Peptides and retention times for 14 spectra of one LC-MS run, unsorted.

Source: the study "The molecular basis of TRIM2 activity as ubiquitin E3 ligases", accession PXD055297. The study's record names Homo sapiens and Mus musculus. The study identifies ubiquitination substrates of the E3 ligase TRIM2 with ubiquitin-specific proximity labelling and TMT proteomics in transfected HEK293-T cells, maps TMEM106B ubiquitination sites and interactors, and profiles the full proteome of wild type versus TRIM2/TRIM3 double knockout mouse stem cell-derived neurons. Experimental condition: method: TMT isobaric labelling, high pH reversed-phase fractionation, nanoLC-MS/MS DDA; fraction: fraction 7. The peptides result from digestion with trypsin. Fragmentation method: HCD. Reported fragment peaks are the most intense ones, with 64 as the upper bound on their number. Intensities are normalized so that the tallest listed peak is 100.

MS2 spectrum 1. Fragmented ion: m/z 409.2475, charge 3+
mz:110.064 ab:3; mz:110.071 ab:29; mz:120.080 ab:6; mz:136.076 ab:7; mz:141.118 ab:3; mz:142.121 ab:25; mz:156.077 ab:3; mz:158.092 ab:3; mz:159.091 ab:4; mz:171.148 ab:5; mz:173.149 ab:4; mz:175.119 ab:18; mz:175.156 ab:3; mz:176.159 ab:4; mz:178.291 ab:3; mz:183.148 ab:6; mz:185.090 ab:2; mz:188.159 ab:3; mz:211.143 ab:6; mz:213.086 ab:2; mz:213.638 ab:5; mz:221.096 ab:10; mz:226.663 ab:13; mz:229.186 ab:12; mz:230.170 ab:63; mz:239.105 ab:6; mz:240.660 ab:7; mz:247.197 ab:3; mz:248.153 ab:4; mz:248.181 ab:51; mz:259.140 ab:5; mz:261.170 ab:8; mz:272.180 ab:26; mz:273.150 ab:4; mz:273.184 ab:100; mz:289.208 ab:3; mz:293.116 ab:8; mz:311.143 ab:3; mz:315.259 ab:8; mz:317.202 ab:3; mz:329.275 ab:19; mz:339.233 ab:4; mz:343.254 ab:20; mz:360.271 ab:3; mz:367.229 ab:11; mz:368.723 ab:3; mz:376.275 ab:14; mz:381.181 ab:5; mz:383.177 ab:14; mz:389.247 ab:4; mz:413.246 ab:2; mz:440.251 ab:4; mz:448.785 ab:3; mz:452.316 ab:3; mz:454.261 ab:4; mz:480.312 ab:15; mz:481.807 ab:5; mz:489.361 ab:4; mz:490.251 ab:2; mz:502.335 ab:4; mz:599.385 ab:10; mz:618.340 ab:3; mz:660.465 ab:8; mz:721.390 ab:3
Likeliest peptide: [TMT6plex]-LHM[Oxidation]PLLTR (0.99)
Peak annotations: imm H 110.071, y1-NH3 158.092, y1 175.119, intact tag 230.170, b2 2+ 240.660, y2-NH3 259.140, a1 315.259, b1 343.254, y3 389.247, a2 452.316, b2 480.312, y4 502.335, y5 599.385
Eluted at 40.3 min

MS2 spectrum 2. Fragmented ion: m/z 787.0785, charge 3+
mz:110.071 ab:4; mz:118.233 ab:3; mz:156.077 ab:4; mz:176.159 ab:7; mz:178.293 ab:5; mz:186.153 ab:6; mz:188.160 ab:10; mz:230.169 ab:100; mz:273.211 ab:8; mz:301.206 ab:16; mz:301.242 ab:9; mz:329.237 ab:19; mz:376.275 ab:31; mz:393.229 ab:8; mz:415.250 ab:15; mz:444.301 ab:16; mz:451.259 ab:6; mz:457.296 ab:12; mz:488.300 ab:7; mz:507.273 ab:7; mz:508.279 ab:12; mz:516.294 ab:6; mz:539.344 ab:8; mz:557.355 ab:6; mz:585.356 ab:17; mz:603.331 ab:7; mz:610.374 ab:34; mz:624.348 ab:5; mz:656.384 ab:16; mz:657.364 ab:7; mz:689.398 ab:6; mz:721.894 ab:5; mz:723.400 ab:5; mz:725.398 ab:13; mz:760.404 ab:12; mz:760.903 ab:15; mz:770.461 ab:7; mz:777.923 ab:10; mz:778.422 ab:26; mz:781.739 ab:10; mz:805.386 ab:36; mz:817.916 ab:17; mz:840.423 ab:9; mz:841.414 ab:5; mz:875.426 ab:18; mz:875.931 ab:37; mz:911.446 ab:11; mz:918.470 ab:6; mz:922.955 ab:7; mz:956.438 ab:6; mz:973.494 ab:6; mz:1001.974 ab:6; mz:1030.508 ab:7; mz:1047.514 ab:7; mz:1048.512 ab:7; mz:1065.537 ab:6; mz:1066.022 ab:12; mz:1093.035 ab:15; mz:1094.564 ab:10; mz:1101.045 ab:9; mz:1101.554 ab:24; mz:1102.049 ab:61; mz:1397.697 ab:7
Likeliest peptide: [TMT6plex]-ANTSSDLEK[TMT6plex]DDDAYK[TMT6plex] (0.99)
Peak annotations: intact tag 230.169, a1 273.211, b1 301.206, y1 376.275, b2 415.250, a3 488.300, b3 516.294, b4 603.331, y3 610.374, y4 725.398, b10 2+ 760.404, b10 2+ 13C 760.903, y9 2+ 777.923, b6 805.386, b11 2+ 817.916, y5 840.423, b12 2+ 875.426, b7 918.470, b8 1047.514, b8 13C 1048.512
Eluted at 40.5 min

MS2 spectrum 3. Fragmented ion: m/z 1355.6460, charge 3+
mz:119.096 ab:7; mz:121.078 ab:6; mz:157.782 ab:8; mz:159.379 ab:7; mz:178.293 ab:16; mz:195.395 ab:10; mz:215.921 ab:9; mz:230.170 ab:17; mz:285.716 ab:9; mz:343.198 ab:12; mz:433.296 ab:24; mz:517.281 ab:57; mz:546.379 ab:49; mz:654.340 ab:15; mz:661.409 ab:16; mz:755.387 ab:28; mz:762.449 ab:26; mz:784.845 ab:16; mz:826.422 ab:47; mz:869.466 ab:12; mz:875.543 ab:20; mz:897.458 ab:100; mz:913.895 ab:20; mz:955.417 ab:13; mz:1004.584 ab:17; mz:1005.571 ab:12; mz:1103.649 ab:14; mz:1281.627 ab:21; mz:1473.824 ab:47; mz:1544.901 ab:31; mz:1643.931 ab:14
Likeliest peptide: [TMT6plex]-TADHTAAPTADGDDEEM[Oxidation]M[Oxidation]ATEVAPSSVVELTDLGK[TMT6plex] (0.99)
Peak annotations: intact tag 230.170, y2 433.296, b3 517.281, y3 546.379, b4 654.340, y4 661.409, b5 755.387, y5 762.449, b14 2+ 784.845, b6 826.422, a7 869.466, y6 875.543, b7 897.458, b16 2+ 913.895, y7 1004.584, y8 1103.649, b11 1281.627, y12 1473.824, y14 1643.931
Eluted at 76.6 min

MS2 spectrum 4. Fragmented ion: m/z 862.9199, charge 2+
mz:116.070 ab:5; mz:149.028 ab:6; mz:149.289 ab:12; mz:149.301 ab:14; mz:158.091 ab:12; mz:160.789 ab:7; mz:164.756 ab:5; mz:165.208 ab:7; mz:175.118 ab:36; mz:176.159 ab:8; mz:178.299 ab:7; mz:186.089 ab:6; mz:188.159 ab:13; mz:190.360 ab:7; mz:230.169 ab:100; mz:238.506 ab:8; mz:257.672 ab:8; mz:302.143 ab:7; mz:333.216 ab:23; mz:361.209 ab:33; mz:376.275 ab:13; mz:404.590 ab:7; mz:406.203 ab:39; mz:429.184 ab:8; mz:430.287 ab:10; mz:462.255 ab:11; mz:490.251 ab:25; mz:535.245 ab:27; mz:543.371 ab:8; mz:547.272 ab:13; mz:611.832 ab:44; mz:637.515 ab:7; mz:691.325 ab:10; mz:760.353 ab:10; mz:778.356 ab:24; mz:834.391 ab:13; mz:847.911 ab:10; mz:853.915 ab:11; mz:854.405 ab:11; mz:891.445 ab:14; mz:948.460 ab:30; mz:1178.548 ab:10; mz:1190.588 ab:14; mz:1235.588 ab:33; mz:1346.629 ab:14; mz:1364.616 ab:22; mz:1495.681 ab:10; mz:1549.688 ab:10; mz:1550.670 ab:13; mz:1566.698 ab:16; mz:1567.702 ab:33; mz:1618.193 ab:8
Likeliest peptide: [TMT6plex]-MEGSGSLGLEESGSR (0.99)
Peak annotations: y1-NH3 158.091, y1 175.118, intact tag 230.169, y3-NH3 302.143, a1 333.216, b1 361.209, y4 406.203, a2 462.255, b2 490.251, y5 535.245, b3 547.272, b5 691.325, b6-H2O 760.353, b6 778.356, y8 834.391, precursor-H2O 2+ 853.915, precursor-NH3 2+ 854.405, b7 891.445, b8 948.460, b10 1190.588, y13 1235.588, y14 1364.616
Eluted at 45.1 min

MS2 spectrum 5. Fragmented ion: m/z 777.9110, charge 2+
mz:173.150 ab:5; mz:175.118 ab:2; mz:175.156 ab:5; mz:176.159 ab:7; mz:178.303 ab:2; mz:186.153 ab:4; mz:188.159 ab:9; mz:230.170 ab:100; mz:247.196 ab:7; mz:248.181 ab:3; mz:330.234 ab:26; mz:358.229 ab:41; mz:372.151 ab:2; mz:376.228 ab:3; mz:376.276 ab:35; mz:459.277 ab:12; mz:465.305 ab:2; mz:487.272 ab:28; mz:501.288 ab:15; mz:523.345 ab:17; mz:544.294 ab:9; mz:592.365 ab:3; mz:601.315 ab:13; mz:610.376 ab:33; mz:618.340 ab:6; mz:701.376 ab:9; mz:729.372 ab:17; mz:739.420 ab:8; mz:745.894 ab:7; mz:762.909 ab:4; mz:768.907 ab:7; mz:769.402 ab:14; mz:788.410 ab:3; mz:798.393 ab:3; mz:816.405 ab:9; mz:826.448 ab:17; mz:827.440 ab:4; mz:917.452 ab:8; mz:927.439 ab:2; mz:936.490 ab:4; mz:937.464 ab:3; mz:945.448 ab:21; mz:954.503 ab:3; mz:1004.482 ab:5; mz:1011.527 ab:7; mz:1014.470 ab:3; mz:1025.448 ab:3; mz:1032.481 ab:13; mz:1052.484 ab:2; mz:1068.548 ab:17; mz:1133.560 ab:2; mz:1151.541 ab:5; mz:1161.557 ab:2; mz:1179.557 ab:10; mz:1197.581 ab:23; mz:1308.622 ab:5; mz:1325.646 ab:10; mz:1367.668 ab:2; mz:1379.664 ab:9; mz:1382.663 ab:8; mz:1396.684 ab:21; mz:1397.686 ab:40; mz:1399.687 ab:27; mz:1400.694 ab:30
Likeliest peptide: [TMT6plex]-QEGGQSESFK[TMT6plex] (0.99)
Peak annotations: intact tag 230.170, a1 330.234, b1 358.229, internal-EGGQ 372.151, y1 376.276, a2 459.277, b2 487.272, y2 523.345, b3 544.294, y3-H2O 592.365, b4 601.315, y3 610.376, a5 701.376, b5 729.372, y4 739.420, precursor-H2O 2+ 768.907, precursor-NH3 2+ 769.402, a6 788.410, b6-H2O 798.393, b6 816.405, y5 826.448, a7 917.452, b7-H2O 927.439, b7 945.448, y6 954.503, a8 1004.482, y7 1011.527, b8-H2O 1014.470, b8 1032.481, y8 1068.548, b9 1179.557
Eluted at 29.9 min

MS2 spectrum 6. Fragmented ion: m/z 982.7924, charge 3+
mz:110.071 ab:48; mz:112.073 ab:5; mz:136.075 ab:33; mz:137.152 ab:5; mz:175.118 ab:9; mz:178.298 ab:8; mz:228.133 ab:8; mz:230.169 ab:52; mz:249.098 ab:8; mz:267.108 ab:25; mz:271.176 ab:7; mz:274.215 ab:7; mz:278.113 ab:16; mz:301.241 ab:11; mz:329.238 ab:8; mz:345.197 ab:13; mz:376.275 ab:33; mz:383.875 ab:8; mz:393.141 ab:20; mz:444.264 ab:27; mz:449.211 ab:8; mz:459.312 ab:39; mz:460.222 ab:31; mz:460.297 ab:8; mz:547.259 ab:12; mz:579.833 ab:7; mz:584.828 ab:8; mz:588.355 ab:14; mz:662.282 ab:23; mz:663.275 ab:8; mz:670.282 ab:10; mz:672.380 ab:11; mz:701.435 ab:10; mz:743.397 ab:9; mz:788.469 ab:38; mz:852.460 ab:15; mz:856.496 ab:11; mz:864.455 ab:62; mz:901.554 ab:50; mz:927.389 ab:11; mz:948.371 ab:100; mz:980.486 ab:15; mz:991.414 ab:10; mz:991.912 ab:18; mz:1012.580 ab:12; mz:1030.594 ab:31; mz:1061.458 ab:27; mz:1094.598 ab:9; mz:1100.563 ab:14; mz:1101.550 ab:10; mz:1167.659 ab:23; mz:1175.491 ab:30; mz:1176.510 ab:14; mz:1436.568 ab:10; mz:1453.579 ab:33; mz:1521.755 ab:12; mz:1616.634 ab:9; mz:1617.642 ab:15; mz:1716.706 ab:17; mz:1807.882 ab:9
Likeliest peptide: [TMT6plex]-DDSDNGDINYDYVHELSLEM[Oxidation]K[TMT6plex] (0.99)
Peak annotations: imm H 110.071, imm Y 136.075, intact tag 230.169, b1 345.197, y1 376.275, internal-NYD 393.141, y2-CH4SO 459.312, b2 460.222, b3 547.259, y3-CH4SO 588.355, b4 662.282, y4-CH4SO 701.435, y5-CH4SO 788.469, y5 852.460, y6-CH4SO 901.554, b7 948.371, b15 2+ 991.414, b15 2+ 13C 991.912, y7-CH4SO 1030.594, b8 1061.458, y7 1094.598, y8-CH4SO 1167.659, b9 1175.491, b11-NH3 1436.568, b11 1453.579, b12 1616.634, b12 13C 1617.642
Eluted at 68.5 min

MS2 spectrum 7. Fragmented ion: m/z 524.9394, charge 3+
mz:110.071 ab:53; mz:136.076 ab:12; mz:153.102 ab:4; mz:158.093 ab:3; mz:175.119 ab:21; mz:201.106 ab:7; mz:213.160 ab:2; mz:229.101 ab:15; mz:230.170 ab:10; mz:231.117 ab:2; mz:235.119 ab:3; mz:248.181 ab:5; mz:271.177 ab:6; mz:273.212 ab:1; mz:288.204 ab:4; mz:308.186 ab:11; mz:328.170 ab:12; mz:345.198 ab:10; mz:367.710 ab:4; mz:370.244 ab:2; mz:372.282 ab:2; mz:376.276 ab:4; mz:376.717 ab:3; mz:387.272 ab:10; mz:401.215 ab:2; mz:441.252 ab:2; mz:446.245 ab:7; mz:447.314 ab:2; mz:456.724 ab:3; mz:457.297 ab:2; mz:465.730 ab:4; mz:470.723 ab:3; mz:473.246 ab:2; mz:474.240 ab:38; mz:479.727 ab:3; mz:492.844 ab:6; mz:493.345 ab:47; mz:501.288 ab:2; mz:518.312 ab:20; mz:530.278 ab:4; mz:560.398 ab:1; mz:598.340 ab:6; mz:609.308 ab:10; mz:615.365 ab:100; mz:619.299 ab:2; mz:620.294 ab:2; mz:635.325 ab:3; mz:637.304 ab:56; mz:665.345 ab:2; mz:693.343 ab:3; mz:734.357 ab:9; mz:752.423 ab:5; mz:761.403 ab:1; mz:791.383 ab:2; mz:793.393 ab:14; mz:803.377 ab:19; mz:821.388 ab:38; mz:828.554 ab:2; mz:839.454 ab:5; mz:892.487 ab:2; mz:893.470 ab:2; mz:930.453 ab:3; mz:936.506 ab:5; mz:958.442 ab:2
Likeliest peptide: [TMT6plex]-DEYPSHPMVLR (0.99)
Peak annotations: imm H 110.071, imm Y 136.076, y1-NH3 158.093, y1 175.119, internal-PM-CO 201.106, internal-VL 213.160, internal-PM 229.101, intact tag 230.170, internal-MV 231.117, internal-HP 235.119, y2-NH3 271.177, y2 288.204, y5 2+ 308.186, internal-PMV 328.170, b1 345.198, y3-NH3 370.244, y6 2+ 376.717, y3 387.272, internal-PMVL 441.252, a2 446.245, b6-H2O 2+ 470.723, b2 474.240, b6 2+ 479.727, y4-NH3 501.288, y4 518.312, y5-NH3 598.340, a3 609.308, y5 615.365, b3-H2O 619.299, b3 637.304, b4 734.357, y6 752.423, a5 793.393, b5-H2O 803.377, b5 821.388, y7 839.454, a6 930.453, y8 936.506, b6 958.442
Eluted at 41.4 min

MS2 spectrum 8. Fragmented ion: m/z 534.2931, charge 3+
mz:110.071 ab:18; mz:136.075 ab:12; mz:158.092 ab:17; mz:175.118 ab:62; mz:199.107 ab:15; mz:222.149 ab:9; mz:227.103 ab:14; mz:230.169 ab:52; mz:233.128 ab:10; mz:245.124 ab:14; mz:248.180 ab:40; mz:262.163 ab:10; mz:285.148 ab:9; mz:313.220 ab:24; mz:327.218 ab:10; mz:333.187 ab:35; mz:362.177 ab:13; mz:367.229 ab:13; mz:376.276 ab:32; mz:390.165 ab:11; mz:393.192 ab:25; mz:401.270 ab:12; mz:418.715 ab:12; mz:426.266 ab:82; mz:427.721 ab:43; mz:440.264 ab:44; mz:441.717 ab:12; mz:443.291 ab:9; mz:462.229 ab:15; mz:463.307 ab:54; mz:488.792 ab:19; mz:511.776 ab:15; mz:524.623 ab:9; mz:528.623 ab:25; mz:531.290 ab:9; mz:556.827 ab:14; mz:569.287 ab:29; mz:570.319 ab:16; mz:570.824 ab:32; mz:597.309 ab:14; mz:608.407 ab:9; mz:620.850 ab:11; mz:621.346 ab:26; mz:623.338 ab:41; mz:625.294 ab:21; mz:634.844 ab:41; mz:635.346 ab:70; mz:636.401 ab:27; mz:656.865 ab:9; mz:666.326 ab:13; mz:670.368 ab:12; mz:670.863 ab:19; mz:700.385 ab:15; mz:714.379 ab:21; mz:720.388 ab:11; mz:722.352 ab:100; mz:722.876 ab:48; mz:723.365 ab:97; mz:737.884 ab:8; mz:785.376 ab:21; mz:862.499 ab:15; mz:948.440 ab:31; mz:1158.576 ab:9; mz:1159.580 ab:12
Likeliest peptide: [TMT6plex]-GRPLPEPYEASR (0.99)
Peak annotations: imm Y 136.075, y1-NH3 158.092, y1 175.118, internal-PE-CO 199.107, b2 2+ 222.149, internal-PE 227.103, intact tag 230.169, y2-NH3 245.124, b3-NH3 2+ 262.163, b4 2+ 327.218, y3 333.187, b5-NH3 2+ 367.229, internal-EPY 390.165, b2-NH3 426.266, b6 2+ 440.264, b2 443.291, y4 462.229, b7 2+ 488.792, precursor-NH3 3+ 528.623, b8 2+ 570.319, y5 625.294, b9 2+ 634.844, b4-NH3 636.401, b10 2+ 670.368, y6 722.352, b6-NH3 862.499, y8 948.440, y10 1158.576, y10 13C 1159.580
Eluted at 32.9 min

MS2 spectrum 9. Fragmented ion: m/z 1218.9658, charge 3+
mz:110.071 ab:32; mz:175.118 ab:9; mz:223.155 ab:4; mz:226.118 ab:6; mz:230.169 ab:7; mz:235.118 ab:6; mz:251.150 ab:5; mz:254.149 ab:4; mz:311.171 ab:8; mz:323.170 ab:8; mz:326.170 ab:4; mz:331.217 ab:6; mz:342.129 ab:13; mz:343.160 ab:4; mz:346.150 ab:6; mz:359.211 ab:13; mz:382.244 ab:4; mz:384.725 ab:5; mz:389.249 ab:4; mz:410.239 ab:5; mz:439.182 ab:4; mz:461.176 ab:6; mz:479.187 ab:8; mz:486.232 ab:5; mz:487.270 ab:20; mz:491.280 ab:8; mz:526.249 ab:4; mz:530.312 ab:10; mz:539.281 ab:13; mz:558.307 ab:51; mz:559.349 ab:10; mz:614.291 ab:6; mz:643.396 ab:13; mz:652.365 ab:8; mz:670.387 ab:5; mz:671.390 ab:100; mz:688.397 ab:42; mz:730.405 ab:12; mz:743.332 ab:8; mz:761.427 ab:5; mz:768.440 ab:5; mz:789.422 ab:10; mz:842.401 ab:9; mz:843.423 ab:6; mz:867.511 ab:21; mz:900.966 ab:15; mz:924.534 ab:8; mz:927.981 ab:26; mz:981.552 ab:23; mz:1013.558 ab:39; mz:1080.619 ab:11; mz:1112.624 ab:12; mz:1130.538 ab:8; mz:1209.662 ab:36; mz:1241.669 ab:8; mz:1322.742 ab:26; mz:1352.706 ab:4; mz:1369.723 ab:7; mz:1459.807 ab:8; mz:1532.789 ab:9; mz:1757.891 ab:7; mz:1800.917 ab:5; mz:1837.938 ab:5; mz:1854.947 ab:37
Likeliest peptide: [TMT6plex]-EQALPVGGVELHPEDPPQYQEVPLDEAVTLR (0.99)
Peak annotations: imm H 110.071, y1 175.118, internal-LH-CO 223.155, internal-PQ 226.118, intact tag 230.169, internal-HP 235.118, internal-LH 251.150, internal-PVG 254.149, internal-PVGG 311.171, internal-PPQ 323.170, internal-EVP 326.170, a1 331.217, internal-PED 342.129, internal-GGVE 343.160, b1 359.211, y3 389.249, internal-QALP 410.239, internal-PEDP 439.182, internal-HPED 479.187, internal-PPQY 486.232, b2 487.270, internal-PLDEA 526.249, a3 530.312, internal-PVGGVE 539.281, b3 558.307, y5 559.349, internal-PPQYQ 614.291, a4 643.396, y6-H2O 670.387, b4 671.390, y6 688.397, b12 2+ 730.405, internal-PPQYQE 743.332, b5 768.440, b6 867.511, b15 2+ 900.966, b7 924.534, y16 2+ 927.981, b8 981.552, y9 1013.558, b9 1080.619, y10 1112.624, b10 1209.662, y11 1241.669, b11 1322.742, y12-NH3 1352.706, y12 1369.723, b12 1459.807, y13 1532.789, y15 1757.891, b15 1800.917, y16-NH3 1837.938, y16 1854.947
Eluted at 84.7 min

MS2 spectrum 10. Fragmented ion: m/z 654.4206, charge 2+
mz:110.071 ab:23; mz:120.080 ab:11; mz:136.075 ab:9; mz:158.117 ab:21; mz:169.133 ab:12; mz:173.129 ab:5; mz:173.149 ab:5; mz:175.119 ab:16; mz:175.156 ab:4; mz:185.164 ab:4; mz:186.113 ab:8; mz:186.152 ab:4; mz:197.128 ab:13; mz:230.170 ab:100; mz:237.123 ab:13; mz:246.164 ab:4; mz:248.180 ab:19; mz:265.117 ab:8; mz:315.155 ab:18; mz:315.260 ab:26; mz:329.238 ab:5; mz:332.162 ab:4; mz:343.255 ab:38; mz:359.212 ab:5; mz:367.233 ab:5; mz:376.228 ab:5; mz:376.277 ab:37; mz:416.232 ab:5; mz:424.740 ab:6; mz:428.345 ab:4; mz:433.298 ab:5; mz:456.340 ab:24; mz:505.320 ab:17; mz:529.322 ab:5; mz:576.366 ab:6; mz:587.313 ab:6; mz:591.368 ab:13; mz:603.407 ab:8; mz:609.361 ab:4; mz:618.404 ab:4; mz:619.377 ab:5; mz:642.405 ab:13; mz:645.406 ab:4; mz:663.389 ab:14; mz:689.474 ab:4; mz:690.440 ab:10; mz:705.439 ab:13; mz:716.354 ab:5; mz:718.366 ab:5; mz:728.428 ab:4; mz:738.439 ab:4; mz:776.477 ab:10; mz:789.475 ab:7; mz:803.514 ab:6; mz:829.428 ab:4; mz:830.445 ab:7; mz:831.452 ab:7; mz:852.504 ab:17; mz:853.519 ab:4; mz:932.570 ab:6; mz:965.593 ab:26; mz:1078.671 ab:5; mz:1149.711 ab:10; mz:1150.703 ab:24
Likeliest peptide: [TMT6plex]-IIFSLEK[TMT6plex] (0.99)
Peak annotations: imm F 120.080, intact tag 230.170, a1 315.260, b1 343.255, y1 376.277, a2 428.345, b2 456.340, y2 505.320, b3 603.407, y3 618.404, b4 690.440, y4 705.439, y5 852.504, b6 932.570, y6 965.593
Eluted at 85.5 min

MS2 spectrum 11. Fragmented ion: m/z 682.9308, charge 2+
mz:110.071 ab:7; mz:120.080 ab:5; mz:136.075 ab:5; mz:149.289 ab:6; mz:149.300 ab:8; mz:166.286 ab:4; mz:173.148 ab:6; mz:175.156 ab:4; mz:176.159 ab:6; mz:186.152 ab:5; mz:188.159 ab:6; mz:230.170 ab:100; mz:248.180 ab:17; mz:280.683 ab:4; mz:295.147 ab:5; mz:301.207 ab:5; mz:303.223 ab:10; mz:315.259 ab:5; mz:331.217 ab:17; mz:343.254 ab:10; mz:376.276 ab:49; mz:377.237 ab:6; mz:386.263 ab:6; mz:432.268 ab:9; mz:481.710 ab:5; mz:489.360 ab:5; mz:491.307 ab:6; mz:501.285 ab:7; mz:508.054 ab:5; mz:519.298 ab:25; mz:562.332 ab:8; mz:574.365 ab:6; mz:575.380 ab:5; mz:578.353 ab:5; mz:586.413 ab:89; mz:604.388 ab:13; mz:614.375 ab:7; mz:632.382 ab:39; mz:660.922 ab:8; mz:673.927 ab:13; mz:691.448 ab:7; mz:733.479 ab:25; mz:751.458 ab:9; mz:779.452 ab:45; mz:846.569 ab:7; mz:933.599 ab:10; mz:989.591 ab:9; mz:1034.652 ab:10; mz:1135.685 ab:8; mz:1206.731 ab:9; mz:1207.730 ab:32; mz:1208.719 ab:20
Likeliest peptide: [TMT6plex]-TTSLFPIK[TMT6plex] (0.99)
Peak annotations: imm F 120.080, intact tag 230.170, a1 303.223, b1 331.217, y1 376.276, b2 432.268, y2 489.360, a3 491.307, b3-H2O 501.285, b3 519.298, y3 586.413, a4 604.388, b4-H2O 614.375, b4 632.382, precursor-H2O 2+ 673.927, y4 733.479, a5 751.458, b5 779.452, y5 846.569, y6 933.599, b7 989.591, y7 1034.652
Eluted at 74.4 min

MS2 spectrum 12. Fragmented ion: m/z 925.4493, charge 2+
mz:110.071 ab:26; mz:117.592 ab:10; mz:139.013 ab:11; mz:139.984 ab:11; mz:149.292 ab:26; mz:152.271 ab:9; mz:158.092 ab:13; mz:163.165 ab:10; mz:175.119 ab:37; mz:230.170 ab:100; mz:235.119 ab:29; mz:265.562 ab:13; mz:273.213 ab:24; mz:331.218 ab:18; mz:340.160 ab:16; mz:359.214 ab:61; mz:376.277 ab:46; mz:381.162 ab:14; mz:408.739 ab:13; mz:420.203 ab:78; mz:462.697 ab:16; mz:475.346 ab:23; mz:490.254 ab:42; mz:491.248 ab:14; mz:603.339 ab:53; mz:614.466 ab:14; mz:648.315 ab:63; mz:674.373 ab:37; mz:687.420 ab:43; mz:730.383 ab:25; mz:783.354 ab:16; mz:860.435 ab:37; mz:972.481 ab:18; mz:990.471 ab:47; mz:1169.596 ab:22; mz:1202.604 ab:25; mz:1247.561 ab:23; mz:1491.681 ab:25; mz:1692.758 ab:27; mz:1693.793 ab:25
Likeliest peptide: [TMT6plex]-EMLAADNLDIDNMR (0.99)
Peak annotations: y1-NH3 158.092, y1 175.119, intact tag 230.170, a1 331.218, b1 359.214, y3 420.203, b2 490.254, b3 603.339, y5 648.315, b4 674.373, b6 860.435, y8 990.471, b9 1202.604, y11 1247.561, y13 1491.681
Eluted at 71.6 min

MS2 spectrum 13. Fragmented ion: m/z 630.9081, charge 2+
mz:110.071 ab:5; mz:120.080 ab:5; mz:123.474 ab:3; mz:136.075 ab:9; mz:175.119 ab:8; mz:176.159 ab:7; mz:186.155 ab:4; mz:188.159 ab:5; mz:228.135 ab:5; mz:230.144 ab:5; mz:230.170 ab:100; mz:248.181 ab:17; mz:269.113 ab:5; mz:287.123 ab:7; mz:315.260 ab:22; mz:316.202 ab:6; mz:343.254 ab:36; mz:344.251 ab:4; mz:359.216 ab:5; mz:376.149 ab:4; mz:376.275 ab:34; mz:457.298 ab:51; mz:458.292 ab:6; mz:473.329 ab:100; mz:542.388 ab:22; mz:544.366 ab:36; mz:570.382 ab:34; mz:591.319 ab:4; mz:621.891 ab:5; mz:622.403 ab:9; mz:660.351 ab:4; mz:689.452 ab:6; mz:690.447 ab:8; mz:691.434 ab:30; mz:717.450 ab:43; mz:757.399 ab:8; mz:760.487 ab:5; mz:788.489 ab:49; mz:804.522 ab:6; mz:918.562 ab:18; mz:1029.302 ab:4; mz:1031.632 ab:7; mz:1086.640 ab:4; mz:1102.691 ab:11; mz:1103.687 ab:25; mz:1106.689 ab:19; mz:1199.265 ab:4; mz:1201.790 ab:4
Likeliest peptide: [TMT6plex]-LNIFAPK[TMT6plex] (0.99)
Peak annotations: imm F 120.080, internal-NI 228.135, intact tag 230.170, a1 315.260, b1 343.254, y1 376.275, b2 457.298, y2 473.329, a3 542.388, y3 544.366, b3 570.382, a4 689.452, y4 691.434, b4 717.450, a5 760.487, b5 788.489, y5 804.522, y6 918.562
Eluted at 76.9 min

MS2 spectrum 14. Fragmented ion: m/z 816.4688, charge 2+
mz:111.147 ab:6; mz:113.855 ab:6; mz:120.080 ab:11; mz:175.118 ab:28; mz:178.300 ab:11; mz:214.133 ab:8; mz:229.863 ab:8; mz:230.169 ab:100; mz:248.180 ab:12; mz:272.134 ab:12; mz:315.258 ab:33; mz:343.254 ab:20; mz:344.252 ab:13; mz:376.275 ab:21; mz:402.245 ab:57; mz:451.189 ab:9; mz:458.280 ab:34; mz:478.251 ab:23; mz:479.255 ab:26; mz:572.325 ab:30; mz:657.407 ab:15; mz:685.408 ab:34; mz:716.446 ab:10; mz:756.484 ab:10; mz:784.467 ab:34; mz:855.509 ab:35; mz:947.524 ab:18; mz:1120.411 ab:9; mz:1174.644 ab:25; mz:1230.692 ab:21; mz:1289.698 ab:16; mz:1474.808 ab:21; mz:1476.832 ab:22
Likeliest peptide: [TMT6plex]-LDNLVAIFDINR (0.99)
Peak annotations: imm F 120.080, y1 175.118, intact tag 230.169, y2-NH3 272.134, a1 315.258, b1 343.254, y3 402.245, b2 458.280, b3 572.325, a4 657.407, b4 685.408, a5 756.484, b5 784.467, b6 855.509, y8 947.524, y10 1174.644, b9 1230.692, y11 1289.698
Eluted at 87.3 min